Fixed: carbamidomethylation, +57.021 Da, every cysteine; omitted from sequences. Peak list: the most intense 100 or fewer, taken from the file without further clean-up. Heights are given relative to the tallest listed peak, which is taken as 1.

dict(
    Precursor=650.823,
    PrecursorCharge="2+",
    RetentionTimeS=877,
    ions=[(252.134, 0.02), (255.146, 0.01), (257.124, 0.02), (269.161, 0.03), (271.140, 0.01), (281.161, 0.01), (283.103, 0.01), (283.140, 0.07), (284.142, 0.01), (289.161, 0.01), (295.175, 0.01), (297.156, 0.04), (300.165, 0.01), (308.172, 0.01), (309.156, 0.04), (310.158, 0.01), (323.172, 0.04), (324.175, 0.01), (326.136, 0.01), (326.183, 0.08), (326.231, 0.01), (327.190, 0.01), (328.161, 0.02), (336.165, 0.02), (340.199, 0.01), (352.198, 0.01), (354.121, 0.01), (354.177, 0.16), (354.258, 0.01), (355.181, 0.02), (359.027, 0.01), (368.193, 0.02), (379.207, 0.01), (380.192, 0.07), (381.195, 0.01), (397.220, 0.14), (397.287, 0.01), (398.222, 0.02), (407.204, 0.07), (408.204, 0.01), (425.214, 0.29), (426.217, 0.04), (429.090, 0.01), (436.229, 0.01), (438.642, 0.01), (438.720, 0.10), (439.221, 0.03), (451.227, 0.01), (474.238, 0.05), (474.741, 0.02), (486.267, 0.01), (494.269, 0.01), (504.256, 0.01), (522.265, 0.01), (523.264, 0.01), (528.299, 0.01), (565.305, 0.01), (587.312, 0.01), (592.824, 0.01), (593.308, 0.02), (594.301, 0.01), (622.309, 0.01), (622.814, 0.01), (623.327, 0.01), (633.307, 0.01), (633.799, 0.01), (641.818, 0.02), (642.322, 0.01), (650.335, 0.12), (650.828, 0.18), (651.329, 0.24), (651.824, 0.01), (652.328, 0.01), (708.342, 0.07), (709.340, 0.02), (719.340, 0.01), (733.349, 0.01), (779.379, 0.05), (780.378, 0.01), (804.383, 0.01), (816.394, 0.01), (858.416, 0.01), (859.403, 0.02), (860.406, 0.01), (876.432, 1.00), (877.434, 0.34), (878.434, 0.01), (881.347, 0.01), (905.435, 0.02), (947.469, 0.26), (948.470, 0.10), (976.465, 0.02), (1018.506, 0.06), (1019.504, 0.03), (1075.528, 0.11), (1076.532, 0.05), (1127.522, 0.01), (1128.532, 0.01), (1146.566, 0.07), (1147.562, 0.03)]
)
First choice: GPAGAAPAGGASFGGR (99%)
Modifications: none
Explained intensity: 78%
Cleavages seen: 12 of 15
Source protein: Uncharacterized protein (MXAN_2436, Q1D9L7)
Observed mass: 1299.631 Da
Fragment annotation: 876.432 (y10+), 877.434 (y10+ 13C), 425.214 (b6+), 947.469 (y11+), 354.177 (b5+), 397.220 (a6+), 1075.528 (y13+), 438.720 (y10++), 948.470 (y11+ 13C), 326.183 (a5+), 1146.566 (y14+), 708.342 (y8+), 407.204 (b6-H2O+), 283.140 (b4+), 1018.506 (y12+), 779.379 (y9+), 1076.532 (y13+ 13C), 474.238 (y11++), 297.156 (PAGA internal), 426.217 (b6+ 13C), 439.221 (y10++ 13C), 1147.562 (y14+ 13C), 1019.504 (y12+ 13C), 336.165 (b5-H2O+), 368.193 (PAGAA internal), 257.124 (AGGA internal), 709.340 (y8+ 13C), 355.181 (b5+ 13C), 398.222 (a6+ 13C), 593.308 (b8+), 859.403 (y10-NH3+), 474.741 (y11++ 13C), 641.818 (precursor-H2O++), 523.264 (y5+), 642.322 (precursor-H2O++ 13C), 858.416 (y10-H2O+), 780.378 (y9+ 13C), 255.146 (a4+), 622.309 (y15++), 633.307 (y7-H2O+), 289.161 (y3+), 878.434 (y10+ 13C2), 594.301 (y6+), 622.814 (y15++ 13C), 408.204 (b6-H2O+ 13C), 522.265 (b7+), 284.142 (b4+ 13C), 436.229 (y4+), 860.406 (y10-NH3+ 13C), 504.256 (b7-H2O+), 494.269 (a7+), 271.140 (AGAA internal)

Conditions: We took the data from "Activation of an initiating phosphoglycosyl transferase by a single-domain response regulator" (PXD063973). This sample is of Myxococcus xanthus DK 1622 origin. Peptides were generated by digestion with trypsin. MS/MS on Orbitrap Exploris 480, fragmentation by HCD.